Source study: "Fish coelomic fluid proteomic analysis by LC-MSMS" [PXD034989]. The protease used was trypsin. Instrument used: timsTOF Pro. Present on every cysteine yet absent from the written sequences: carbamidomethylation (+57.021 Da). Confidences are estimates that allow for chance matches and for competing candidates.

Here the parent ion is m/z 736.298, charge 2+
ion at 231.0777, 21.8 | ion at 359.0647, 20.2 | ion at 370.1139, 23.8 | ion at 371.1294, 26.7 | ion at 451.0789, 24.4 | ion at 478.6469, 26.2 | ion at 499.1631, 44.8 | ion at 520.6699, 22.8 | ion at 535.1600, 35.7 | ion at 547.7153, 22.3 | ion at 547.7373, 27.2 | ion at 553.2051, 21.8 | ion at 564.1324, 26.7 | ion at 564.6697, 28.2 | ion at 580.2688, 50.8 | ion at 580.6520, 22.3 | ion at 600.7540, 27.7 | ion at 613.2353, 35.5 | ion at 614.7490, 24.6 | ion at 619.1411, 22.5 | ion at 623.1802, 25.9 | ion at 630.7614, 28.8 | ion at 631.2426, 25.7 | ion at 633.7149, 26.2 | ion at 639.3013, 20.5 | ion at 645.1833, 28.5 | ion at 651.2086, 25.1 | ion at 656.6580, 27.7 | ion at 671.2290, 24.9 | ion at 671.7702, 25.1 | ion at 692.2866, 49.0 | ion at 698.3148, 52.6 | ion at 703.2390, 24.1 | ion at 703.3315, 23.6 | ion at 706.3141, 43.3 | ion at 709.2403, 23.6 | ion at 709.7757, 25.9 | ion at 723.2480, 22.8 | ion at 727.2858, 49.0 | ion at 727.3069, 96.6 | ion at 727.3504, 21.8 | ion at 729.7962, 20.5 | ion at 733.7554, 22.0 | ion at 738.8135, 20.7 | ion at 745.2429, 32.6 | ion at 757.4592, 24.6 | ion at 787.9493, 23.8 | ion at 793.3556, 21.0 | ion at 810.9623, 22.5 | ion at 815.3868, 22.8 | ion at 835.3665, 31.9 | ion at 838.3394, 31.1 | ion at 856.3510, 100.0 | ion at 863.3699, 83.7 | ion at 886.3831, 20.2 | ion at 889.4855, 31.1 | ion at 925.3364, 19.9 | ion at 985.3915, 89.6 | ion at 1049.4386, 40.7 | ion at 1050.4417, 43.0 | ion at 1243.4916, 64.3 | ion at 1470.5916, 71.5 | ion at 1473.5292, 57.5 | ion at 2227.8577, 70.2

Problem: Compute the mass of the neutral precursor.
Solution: The expression (m/z − 1.00728) × 2 evaluates to 1470.581 Da.

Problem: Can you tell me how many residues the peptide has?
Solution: The peptide has 11 residues.

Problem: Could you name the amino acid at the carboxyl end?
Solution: Arginine [R].

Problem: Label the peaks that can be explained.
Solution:
580.2688	y4
727.3069	y5
856.3510	y6
985.3915	y7
1243.4916	y9
671.7702	y10(2+)
838.3394	y6-18
1050.4417	y8-64
613.2353	y9-18(2+)
727.2858	p-18(2+)

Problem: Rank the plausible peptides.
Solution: EVEEEEM(+15.99)EEFR, probability 0.99

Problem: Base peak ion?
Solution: The ion y6 gives the peak at m/z 856.3510; it corresponds to the last 6 residues (EMEEFR), charge 1+.

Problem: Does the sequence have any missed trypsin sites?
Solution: Missed cleavages: none.

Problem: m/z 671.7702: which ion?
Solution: You are looking at y10(2+) at m/z 671.7702, which corresponds to the last 10 residues (VEEEEMEEFR), charge 2+.